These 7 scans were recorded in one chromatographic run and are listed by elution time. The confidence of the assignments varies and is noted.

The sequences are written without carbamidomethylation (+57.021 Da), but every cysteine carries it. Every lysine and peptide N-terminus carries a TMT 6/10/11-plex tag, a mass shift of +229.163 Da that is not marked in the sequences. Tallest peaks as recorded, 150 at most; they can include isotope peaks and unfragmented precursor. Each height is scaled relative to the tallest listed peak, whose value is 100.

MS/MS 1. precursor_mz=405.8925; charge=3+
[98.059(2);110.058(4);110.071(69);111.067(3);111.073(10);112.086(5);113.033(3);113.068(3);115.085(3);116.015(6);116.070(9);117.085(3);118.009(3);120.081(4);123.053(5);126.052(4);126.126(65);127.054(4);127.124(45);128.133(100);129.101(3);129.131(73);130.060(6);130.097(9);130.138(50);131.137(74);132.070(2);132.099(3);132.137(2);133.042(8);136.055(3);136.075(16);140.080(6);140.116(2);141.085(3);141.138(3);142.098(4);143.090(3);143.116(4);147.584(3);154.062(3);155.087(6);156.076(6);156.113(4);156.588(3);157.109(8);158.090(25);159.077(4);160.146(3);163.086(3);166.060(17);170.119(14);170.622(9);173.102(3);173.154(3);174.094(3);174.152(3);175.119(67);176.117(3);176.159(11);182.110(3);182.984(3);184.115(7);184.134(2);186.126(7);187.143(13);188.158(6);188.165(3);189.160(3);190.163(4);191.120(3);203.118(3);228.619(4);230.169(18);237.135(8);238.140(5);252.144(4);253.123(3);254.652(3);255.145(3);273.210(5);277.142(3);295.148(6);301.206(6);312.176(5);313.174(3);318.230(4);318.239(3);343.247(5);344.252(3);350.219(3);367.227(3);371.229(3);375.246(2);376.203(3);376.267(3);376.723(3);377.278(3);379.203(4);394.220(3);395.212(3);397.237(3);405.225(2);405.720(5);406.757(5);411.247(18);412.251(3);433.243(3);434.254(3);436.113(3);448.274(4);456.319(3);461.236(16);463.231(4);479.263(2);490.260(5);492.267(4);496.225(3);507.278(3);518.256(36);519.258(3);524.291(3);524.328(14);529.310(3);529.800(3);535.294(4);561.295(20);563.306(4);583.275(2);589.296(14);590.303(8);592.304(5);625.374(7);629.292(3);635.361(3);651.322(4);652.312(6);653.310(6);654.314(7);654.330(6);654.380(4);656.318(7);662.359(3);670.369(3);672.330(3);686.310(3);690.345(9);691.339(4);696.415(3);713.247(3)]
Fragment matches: 175.12 is y1 +R, 312.18 is y2 +H, 411.25 is y3 +V, 524.33 is y4 +I, 625.37 is y5 +T, 696.42 is y6 +A, 301.21 is b1 +A, 461.24 is b2 +C, 518.26 is b3 +G, 589.30 is b4 +A, 690.35 is b5 +T, 157.11 is y1-H2O, 158.09 is y1-NH3, 295.15 is y2-NH3, 394.22 is y3-NH3, 672.33 is b5-H2O, 273.21 is a1, 433.24 is a2, 490.26 is a3, 561.30 is a4, 405.23 is p(3+), 237.14 is internal-VH, 350.22 is internal-IVH, 110.07 is H immonium, 112.09 is R-NH3 immonium, 133.04 is C(cam) immonium, 230.17 is whole tag, 126.13 is reporter ion, 127.12 is reporter ion, 128.13 is reporter ion, 129.13 is reporter ion, 130.14 is reporter ion, 131.14 is reporter ion, 111.07 is H immonium+i, 412.25 is y3+i, 519.26 is b3+i, 590.30 is b4+i
Candidate: ACGATIVHR via the M+2 peak (prob. 99%)
Calculated monoisotopic mass: 1212.6600 Da; Protein: CCT-gamma (HaLaN_02255, A0A699YKG8); Observed mass: 1214.656 Da (M+2 peak)

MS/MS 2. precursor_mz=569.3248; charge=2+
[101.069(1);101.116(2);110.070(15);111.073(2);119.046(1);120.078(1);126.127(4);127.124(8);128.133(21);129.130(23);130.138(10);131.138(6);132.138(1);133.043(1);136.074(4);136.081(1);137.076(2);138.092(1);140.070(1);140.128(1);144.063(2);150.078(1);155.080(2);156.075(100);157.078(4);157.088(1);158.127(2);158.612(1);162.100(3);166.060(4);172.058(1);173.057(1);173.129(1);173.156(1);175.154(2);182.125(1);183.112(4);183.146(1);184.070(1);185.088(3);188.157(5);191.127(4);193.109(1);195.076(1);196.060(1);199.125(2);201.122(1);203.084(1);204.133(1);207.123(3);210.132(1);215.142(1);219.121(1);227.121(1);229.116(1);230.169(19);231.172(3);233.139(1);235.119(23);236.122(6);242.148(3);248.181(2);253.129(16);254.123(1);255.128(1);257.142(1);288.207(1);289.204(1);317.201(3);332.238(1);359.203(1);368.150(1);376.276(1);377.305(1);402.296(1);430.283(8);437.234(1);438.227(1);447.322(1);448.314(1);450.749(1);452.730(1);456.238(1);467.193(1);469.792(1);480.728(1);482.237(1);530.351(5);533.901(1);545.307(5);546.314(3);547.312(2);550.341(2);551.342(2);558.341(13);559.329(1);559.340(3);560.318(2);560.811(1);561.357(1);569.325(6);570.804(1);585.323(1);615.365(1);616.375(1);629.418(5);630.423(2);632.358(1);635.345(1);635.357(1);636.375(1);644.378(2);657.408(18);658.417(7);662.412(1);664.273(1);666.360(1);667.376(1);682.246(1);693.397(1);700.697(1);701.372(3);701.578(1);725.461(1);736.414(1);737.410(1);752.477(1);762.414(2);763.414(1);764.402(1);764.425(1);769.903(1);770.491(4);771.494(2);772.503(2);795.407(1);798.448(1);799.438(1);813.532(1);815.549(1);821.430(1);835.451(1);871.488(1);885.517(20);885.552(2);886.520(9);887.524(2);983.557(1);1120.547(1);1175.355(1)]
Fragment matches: 156.08 is y1 +H, 253.13 is y2 +P, 368.15 is y3 +D, 317.20 is b1 +S, 430.28 is b2 +L, 558.34 is b3 +Q, 657.41 is b4 +V, 770.49 is b5 +I, 885.52 is b6 +D, 235.12 is y2-H2O, 752.48 is b5-H2O, 289.20 is a1, 530.35 is a3, 629.42 is a4, 560.32 is p-H2O(2+), 560.81 is p-NH3(2+), 569.33 is p(2+), 201.12 is internal-ID-CO, 229.12 is internal-ID, 242.15 is internal-LQ, 101.07 is Q immonium, 110.07 is H immonium, 230.17 is whole tag, 126.13 is reporter ion, 127.12 is reporter ion, 128.13 is reporter ion, 129.13 is reporter ion, 130.14 is reporter ion, 131.14 is reporter ion, 111.07 is H immonium+i, 157.08 is y1+i, 231.17 is whole tag+i, 236.12 is y2-H2O+i, 559.34 is b3+i, 630.42 is a4+i, 658.42 is b4+i, 771.49 is b5+i, 772.50 is b5+2i, 886.52 is b6+i, 887.52 is b6+2i
Candidate: SLQVIDPH (prob. 99%)
Calculated monoisotopic mass: 1136.6393 Da; Protein: eIF3 p110 (HaLaN_05563, A0A699YJJ8); Observed mass: 1136.635 Da; Cleavage: one end was not made by the enzyme

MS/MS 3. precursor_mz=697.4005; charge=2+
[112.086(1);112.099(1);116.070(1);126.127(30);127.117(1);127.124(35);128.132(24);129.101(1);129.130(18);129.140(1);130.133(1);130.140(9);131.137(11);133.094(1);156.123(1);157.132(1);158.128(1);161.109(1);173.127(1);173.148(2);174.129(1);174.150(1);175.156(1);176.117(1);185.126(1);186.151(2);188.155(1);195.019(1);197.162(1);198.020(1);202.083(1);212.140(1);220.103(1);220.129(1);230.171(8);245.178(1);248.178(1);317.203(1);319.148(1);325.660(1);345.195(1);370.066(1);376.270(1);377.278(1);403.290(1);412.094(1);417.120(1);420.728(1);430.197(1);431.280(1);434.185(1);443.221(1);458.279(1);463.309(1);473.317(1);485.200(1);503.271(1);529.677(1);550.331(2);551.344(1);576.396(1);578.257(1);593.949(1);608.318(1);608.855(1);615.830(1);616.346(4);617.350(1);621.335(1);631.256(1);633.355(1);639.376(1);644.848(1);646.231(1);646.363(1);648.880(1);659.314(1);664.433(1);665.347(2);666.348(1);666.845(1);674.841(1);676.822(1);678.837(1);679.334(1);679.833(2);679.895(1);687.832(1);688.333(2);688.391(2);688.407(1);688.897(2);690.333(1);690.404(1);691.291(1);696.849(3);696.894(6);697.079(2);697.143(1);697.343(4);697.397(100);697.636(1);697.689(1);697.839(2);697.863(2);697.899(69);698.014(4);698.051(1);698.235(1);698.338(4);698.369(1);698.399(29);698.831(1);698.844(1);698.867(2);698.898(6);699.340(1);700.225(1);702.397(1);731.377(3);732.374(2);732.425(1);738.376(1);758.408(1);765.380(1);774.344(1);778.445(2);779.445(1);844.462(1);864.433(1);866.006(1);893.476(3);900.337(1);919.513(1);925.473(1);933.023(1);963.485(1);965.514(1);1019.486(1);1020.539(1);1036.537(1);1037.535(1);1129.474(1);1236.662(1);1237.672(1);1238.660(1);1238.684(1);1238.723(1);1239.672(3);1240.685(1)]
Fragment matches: 376.27 is y1 +K, 463.31 is y2 +S, 550.33 is y3 +S, 778.45 is y5 +DI, 893.48 is y6 +D, 317.20 is b1 +S, 616.35 is b4 +IAD, 731.38 is b5 +D, 844.46 is b6 +I, 688.39 is p-H2O(2+), 688.90 is p-NH3(2+), 697.40 is p(2+), 230.17 is whole tag, 126.13 is reporter ion, 127.12 is reporter ion, 128.13 is reporter ion, 129.13 is reporter ion, 129.14 is reporter ion, 130.13 is reporter ion, 130.14 is reporter ion, 131.14 is reporter ion, 617.35 is b4+i, 732.37 is b5+i, 779.45 is y5+i
Candidate: SIADDISSK (prob. 99%)
Calculated monoisotopic mass: 1392.7866 Da; Protein: Cytochrome b6 (petB, A0A0S2ID81); Observed mass: 1392.786 Da; Cleavage: one end was not made by the enzyme

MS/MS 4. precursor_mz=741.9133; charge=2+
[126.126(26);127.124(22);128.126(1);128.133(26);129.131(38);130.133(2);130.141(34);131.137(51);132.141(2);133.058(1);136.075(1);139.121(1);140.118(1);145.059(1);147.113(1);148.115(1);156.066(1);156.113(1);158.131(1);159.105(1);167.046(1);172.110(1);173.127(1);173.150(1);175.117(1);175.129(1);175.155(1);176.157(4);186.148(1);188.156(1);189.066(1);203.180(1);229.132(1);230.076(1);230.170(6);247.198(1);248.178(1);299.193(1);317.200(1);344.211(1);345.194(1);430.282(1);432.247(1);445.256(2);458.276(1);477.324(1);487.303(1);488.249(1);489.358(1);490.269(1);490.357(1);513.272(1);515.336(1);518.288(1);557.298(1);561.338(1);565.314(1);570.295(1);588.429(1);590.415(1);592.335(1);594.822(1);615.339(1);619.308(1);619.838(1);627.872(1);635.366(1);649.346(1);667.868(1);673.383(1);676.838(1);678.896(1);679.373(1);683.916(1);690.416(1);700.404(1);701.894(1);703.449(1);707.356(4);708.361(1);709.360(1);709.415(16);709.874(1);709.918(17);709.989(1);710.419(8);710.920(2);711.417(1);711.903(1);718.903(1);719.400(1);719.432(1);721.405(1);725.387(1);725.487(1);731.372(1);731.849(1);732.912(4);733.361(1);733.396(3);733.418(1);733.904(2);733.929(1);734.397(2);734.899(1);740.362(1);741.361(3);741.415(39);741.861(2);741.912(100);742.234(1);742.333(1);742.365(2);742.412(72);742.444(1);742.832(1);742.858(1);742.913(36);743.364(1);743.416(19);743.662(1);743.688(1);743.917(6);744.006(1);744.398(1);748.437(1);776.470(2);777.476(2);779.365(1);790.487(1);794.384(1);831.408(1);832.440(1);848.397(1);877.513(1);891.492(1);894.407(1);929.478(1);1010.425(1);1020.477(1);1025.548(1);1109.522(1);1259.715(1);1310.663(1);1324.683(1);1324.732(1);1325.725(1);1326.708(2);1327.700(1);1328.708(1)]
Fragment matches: 489.36 is y2 +LK, 588.43 is y3 +V, 703.45 is y4 +D, 790.49 is y5 +S, 877.51 is y6 +S, 345.19 is b1 +D, 458.28 is b2 +L, 779.37 is b5 +M(ox)SS, 894.41 is b6 +D, 929.48 is b7-CH4SO, 317.20 is a1, 430.28 is a2, 709.42 is p-CH4SO(2+), 732.91 is p-NH3(2+), 741.42 is p(2+), 230.17 is whole tag, 126.13 is reporter ion, 127.12 is reporter ion, 128.13 is reporter ion, 128.13 is reporter ion, 129.13 is reporter ion, 130.13 is reporter ion, 130.14 is reporter ion, 131.14 is reporter ion, 132.14 is reporter ion+i, 709.92 is p-CH4SO(2+)+i, 710.42 is p-CH4SO(2+)+2i, 710.92 is p-CH4SO(2+)+3i, 733.42 is p-NH3(2+)+i, 741.91 is p(2+)+i
Candidate: DLM(ox)SSDVLK via the M+1 peak (prob. 75%)
Observed mass: 1481.812 Da (M+1 peak)

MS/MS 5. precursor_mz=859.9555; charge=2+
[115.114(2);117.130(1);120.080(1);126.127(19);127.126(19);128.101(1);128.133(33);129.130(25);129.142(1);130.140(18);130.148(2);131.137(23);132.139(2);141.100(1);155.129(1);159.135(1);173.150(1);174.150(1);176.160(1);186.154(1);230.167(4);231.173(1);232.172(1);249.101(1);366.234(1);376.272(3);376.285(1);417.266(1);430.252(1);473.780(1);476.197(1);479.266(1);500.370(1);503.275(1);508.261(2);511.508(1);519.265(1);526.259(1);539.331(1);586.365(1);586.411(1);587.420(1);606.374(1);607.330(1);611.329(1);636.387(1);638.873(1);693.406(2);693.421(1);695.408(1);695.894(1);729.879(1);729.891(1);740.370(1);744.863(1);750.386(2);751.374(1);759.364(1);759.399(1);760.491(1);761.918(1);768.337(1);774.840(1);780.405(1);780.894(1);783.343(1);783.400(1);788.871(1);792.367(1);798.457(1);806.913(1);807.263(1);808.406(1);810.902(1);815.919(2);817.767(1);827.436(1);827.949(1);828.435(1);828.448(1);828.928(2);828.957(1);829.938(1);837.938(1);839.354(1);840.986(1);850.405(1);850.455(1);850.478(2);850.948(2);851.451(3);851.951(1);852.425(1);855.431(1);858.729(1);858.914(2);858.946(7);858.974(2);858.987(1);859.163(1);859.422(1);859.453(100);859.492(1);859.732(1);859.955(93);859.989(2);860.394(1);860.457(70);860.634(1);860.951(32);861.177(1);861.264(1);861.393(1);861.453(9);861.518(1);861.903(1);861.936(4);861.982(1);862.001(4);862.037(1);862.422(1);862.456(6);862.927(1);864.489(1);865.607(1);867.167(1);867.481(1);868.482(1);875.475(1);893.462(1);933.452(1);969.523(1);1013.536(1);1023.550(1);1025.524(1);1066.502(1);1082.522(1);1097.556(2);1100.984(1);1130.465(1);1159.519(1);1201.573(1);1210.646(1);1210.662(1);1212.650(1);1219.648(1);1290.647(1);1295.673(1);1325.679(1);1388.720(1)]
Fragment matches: 376.27 is y1 +K, 539.33 is y2 +Y, 636.39 is y3 +P, 693.42 is y4 +G, 867.48 is y6 +SS, 1097.56 is y8 +ET, 1210.65 is y9 +L, 1325.68 is y10 +D, 508.26 is b2 +YD, 750.39 is b4 +LE, 851.45 is b5 +T, 1082.52 is b8 +SSG, 850.46 is p-H2O(2+), 850.95 is p-NH3(2+), 859.45 is p(2+), 126.13 is reporter ion, 127.13 is reporter ion, 128.13 is reporter ion, 129.13 is reporter ion, 129.14 is reporter ion, 130.14 is reporter ion, 130.15 is reporter ion, 131.14 is reporter ion, 132.14 is reporter ion+i, 859.96 is p(2+)+i, 860.46 is p(2+)+2i, 868.48 is y6+i
Candidate: YDLETSSGPYK via the M+1 peak (prob. 99%)
Calculated monoisotopic mass: 1716.8976 Da; Observed mass: 1717.896 Da (M+1 peak)

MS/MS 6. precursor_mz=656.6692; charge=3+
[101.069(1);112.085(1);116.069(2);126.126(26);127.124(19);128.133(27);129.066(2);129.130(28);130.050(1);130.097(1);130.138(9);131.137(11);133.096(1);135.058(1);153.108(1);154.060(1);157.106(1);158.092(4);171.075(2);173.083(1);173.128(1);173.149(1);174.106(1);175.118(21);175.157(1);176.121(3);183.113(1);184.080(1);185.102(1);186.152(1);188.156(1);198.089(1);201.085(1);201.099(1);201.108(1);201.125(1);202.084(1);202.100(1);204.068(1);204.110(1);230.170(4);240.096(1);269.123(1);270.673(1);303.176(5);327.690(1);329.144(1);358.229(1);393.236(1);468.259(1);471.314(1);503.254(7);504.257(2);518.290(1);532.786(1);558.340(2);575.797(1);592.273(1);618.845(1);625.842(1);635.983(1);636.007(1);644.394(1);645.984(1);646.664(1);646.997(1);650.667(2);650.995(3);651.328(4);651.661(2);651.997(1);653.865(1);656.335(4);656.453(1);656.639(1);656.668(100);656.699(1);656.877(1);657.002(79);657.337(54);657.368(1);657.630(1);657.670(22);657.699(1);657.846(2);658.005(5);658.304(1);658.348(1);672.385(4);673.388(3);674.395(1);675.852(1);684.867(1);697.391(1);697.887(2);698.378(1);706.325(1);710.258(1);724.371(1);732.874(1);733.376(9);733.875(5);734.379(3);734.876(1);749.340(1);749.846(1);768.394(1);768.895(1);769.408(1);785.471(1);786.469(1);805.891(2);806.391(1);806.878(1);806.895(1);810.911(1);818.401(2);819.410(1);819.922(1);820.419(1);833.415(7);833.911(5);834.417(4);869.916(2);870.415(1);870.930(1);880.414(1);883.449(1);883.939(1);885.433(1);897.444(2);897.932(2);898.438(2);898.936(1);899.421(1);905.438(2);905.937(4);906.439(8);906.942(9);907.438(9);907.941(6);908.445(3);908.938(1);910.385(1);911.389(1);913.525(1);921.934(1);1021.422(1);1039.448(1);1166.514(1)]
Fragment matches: nothing assigned
Candidate: unknown
Observed mass: 1966.986 Da

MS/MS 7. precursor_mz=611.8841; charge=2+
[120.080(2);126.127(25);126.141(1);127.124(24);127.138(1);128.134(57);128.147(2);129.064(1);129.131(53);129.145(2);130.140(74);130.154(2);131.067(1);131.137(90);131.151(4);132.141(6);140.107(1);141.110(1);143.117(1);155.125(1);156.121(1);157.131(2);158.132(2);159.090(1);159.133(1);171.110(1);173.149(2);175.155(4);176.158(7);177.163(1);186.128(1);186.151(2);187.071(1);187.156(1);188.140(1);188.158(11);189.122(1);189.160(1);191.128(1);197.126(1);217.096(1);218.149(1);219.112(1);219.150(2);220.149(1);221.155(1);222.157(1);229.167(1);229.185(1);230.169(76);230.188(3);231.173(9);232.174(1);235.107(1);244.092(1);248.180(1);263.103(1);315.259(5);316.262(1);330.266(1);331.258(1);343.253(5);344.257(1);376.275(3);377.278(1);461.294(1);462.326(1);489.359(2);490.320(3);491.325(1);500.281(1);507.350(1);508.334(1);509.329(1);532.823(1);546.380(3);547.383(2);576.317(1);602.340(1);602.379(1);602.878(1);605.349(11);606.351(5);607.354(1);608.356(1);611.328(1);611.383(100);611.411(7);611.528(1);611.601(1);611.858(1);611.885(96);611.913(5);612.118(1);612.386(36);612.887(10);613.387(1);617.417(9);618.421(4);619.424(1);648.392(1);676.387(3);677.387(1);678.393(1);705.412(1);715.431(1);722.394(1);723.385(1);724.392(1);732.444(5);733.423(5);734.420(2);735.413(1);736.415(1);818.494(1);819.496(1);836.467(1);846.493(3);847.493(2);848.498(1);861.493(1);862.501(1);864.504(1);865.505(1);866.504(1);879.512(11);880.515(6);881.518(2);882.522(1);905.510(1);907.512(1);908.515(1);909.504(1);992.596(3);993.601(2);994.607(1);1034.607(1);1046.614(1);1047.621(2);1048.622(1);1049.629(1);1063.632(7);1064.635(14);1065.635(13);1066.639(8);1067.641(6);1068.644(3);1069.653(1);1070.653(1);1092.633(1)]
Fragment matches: 376.28 is y1 +K, 489.36 is y2 +L, 546.38 is y3 +G, 617.42 is y4 +A, 732.44 is y5 +D, 879.51 is y6 +F, 343.25 is b1 +I, 490.32 is b2 +F, 605.35 is b3 +D, 676.39 is b4 +A, 846.49 is b6 +GL, 315.26 is a1, 462.33 is a2, 648.39 is a4, 818.49 is a6, 602.38 is p-H2O(2+), 611.38 is p(2+), 244.09 is internal-DAG, 120.08 is F immonium, 230.17 is whole tag, 126.13 is reporter ion, 127.12 is reporter ion, 127.14 is reporter ion, 128.13 is reporter ion, 129.13 is reporter ion, 129.15 is reporter ion, 130.14 is reporter ion, 131.14 is reporter ion, 131.15 is reporter ion, 132.14 is reporter ion+i, 231.17 is whole tag+i, 232.17 is whole tag+2i, 316.26 is a1+i, 344.26 is b1+i, 377.28 is y1+i, 491.33 is b2+i, 547.38 is y3+i, 602.88 is p-H2O(2+)+i, 606.35 is b3+i, 607.35 is b3+2i, 608.36 is b3+3i, 618.42 is y4+i, 619.42 is y4+2i, 677.39 is b4+i, 678.39 is b4+2i, 819.50 is a6+i, 847.49 is b6+i, 848.50 is b6+2i, 880.52 is y6+i, 881.52 is y6+2i, 882.52 is y6+3i
Candidate: IFDAGLK via the M+1 peak (prob. 99%)
Calculated monoisotopic mass: 1220.7535 Da; Observed mass: 1221.754 Da (M+1 peak)

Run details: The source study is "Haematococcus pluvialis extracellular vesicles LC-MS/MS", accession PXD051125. The study profiles the proteins of extracellular vesicles isolated from the culture medium of the microalga Haematococcus pluvialis at three growth stages (green vegetative motile, green nonmotile, red nonmotile cyst), grown under high light and sodium acetate stress. Two biological replicates per stage were TMT-labelled, pooled, and fractionated by HPLC before LC-MS/MS. Sample conditions: organism: Haematococcus pluvialis; material: extracellular vesicles from culture medium; treatment: high light (350 µmol/m2/s) and sodium acetate (45 mM) stress; extract: exosome protein extraction kit, tryptic peptides; method: TMT labelling, HPLC fractionation, LC-MS/MS. Protease for the digest: trypsin.